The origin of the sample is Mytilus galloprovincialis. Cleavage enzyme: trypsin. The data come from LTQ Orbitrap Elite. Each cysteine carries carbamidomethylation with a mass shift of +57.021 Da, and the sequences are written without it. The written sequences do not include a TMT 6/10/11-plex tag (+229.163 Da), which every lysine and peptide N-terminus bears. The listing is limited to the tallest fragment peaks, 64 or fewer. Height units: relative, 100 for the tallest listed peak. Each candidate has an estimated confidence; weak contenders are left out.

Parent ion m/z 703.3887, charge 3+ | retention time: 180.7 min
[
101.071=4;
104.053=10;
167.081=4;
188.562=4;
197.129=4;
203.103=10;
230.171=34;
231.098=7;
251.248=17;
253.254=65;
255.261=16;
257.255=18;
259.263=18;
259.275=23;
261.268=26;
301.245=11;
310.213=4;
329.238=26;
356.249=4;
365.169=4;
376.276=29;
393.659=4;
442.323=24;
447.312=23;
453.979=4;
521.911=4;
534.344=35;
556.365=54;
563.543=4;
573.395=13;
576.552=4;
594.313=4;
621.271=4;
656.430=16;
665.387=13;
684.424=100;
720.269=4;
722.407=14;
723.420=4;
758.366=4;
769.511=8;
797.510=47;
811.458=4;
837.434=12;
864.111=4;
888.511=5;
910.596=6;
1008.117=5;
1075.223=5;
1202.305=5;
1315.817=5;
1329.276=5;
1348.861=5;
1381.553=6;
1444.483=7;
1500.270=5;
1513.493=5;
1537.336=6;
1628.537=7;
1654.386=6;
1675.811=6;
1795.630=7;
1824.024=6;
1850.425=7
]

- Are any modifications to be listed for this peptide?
  The answer is no.

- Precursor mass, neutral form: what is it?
  Mass (neutral) 2107.144 Da, computed as (m/z − 1.00728) × 3.

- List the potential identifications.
  VINQLLTEMDGMSAK - 99%

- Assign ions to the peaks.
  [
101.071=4 Imm-Q;
104.053=10 Imm-M;
167.081=4 unknown;
188.562=4 unknown;
197.129=4 unknown;
203.103=10 int TE-CO;
230.171=34 cleaved tag;
231.098=7 int TE;
251.248=17 unknown;
253.254=65 unknown;
255.261=16 unknown;
257.255=18 unknown;
259.263=18 unknown;
259.275=23 unknown;
261.268=26 unknown;
301.245=11 a1;
310.213=4 unknown;
329.238=26 b1;
356.249=4 unknown;
365.169=4 unknown;
376.276=29 y1;
393.659=4 unknown;
442.323=24 b2;
447.312=23 y2;
453.979=4 unknown;
521.911=4 unknown;
534.344=35 y3;
556.365=54 b3;
563.543=4 unknown;
573.395=13 unknown;
576.552=4 unknown;
594.313=4 unknown;
621.271=4 unknown;
656.430=16 a4;
665.387=13 y4;
684.424=100 b4;
720.269=4 unknown;
722.407=14 y5;
723.420=4 unknown;
758.366=4 unknown;
769.511=8 a5;
797.510=47 b5;
811.458=4 unknown;
837.434=12 y6;
864.111=4 unknown;
888.511=5 unknown;
910.596=6 b6;
1008.117=5 unknown;
1075.223=5 unknown;
1202.305=5 unknown;
1315.817=5 unknown;
1329.276=5 unknown;
1348.861=5 unknown;
1381.553=6 unknown;
1444.483=7 unknown;
1500.270=5 unknown;
1513.493=5 unknown;
1537.336=6 unknown;
1628.537=7 unknown;
1654.386=6 unknown;
1675.811=6 unknown;
1795.630=7 unknown;
1824.024=6 unknown;
1850.425=7 unknown
]

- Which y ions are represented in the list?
  y1, y2, y3, y4, y5 and y6.